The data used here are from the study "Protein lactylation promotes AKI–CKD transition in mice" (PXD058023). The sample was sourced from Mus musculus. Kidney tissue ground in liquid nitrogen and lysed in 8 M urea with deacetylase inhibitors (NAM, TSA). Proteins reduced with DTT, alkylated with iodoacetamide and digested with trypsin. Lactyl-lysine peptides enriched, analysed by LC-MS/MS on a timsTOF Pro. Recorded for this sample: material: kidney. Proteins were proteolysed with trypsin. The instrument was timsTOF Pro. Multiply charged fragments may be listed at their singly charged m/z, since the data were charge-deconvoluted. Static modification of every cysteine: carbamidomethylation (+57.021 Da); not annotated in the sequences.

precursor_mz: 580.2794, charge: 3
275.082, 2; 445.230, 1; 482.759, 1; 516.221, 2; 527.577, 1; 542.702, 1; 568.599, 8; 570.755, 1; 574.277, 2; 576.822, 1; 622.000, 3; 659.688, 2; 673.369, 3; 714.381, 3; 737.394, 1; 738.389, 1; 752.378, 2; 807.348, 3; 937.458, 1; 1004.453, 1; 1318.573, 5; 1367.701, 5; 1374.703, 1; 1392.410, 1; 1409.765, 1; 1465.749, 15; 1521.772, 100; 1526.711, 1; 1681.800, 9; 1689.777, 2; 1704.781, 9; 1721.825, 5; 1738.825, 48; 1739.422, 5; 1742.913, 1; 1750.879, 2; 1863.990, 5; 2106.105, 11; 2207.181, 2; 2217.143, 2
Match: none found